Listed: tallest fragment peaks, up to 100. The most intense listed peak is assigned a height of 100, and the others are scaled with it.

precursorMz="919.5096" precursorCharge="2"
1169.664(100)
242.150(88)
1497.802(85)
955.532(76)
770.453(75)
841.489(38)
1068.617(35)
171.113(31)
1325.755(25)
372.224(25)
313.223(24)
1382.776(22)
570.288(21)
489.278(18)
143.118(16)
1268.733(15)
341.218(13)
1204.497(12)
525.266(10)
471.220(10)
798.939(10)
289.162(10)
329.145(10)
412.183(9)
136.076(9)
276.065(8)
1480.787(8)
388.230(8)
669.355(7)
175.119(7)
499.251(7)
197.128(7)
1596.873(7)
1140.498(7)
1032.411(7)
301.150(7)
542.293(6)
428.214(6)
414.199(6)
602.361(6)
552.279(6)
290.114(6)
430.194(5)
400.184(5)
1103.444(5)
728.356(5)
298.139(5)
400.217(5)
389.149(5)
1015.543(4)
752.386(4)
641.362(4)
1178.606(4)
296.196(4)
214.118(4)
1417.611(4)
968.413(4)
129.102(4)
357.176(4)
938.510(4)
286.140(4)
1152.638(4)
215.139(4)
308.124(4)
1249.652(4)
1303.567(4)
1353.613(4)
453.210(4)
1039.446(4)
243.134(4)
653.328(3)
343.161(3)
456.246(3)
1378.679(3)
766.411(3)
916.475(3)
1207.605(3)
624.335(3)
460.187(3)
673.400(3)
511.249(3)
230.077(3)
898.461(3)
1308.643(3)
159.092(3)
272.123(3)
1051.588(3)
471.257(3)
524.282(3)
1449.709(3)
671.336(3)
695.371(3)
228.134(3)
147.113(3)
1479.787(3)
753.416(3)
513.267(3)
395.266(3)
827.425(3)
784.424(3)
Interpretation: VAAVN(deam)GGVTINAPALTVNR (firm, 99%)
PTMs: deamidation on N5
Elemental formula: C79H136N24O26
Monoisotopic mass: 1837.0058 Da
Mass error: -0.6 ppm
Intensity explained: 75%
Backbone bonds with an ion: 17 of 18
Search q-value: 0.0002
Protein's organism: Cupriavidus necator
Order taken from the database: V1-A2
Peak annotations:
143.118	a2+
171.113	b2+
175.119	y1+
197.128	internal TI-H2O
214.118	internal VN
215.139	internal TI
228.134	internal IN
230.077	internal N(deam)GG
242.150	b3+
272.123	internal VN(deam)G
286.140	internal AVN(deam)
289.162	y2+
313.223	a4+
329.145	internal VN(deam)GG
341.218	b4+
343.161	internal AVN(deam)G
357.176	internal AAVN(deam)
388.230	y3+
400.217	internal TINA
456.246	b5+
489.278	y4+
513.267	b6+
542.293	a7+
552.279	b7-H2O+
570.288	b7+
602.361	y5+
641.362	a8+
669.355	b8+
673.400	y6+
770.453	y7+
798.939	y16++
841.489	y8+
938.510	y9-NH3+
955.532	y9+
1051.588	y10-NH3+
1068.617	y10+
1152.638	y11-NH3+
1169.664	y11+
1268.733	y12+
1325.755	y13+
1382.776	y14+
1479.787	y15-H2O+
1480.787	y15-NH3+
1497.802	y15+
1596.873	y16+

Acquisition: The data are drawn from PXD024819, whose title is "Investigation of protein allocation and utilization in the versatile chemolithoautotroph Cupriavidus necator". organism=Cupriavidus necator H16. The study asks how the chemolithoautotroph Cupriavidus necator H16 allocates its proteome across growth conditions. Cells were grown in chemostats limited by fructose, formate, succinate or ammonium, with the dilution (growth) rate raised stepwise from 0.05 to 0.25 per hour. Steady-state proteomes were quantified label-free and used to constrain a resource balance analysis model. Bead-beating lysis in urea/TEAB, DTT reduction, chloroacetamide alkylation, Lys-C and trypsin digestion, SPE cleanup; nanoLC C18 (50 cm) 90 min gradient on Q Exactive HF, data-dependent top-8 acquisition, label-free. Conditions of this sample: strain: H16 (DSM 428); genome: GCA_000009285.2; material: whole cells; setting: chemostat steady state; medium: minimal medium, ammonium limitation (fructose carbon source); dilution rate: 0.20 per hour. Digested with trypsin. Tandem mass spectra were obtained on Q Exactive HF by means of HCD fragmentation.